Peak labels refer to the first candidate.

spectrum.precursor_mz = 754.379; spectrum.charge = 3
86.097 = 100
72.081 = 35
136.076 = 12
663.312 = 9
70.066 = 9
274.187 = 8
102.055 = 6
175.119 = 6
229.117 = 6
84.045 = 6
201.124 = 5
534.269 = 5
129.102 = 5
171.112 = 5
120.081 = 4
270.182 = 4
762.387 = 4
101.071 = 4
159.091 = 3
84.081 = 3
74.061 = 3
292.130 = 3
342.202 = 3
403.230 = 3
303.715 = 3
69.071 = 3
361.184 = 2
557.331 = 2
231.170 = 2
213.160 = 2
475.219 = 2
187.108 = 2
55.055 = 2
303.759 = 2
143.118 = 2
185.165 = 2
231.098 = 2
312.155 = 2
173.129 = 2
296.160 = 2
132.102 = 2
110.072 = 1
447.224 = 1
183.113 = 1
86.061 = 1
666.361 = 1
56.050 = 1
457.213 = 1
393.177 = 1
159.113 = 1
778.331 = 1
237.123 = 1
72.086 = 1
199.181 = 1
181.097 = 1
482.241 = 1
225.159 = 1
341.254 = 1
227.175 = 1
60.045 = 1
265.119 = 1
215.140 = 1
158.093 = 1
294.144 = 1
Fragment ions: 175.119 y1, 274.187 y2, 403.230 y3, 534.269 y4, 663.312 y5, 762.387 y6, 557.331 b5, 158.093 y1-NH3, 185.165 int(LV-CO), 199.181 int(LI-CO), 201.124 int(DL-CO), 213.160 int(LV), 227.175 int(LI), 229.117 int(DL), 342.202 int(LID), 72.081 imm(V), 74.061 imm(T), 84.045 imm(E-H2O), 84.081 imm(K-NH3), 86.097 imm(L/I), 102.055 imm(E)
Call: KTDLVDDEELIDLVEMEVR - 0.85 or anything else - 0.15
PTMs: none | Calculated mass: 2260.1144 Da | Explained intensity: 67% | Cleavages seen: 7 of 18 | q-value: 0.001 | Source protein: Elongation factor Tu (tuf, A0A3F3H228) | Protein positions: 137-155 | Species: Fructobacillus tropaeoli | Cleavage: one end was not made by the enzyme

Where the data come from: The sample is from Fructobacillus tropaeoli. Conditions of this sample: strain: CRL 2034; material: cell-free extract; medium: MRSf; time: 24 h growth; extract: size-exclusion chromatography selenium peak fraction, trypsin digest. The digesting enzyme was trypsin. Recorded with HCD fragmentation (instrument: Q Exactive HF).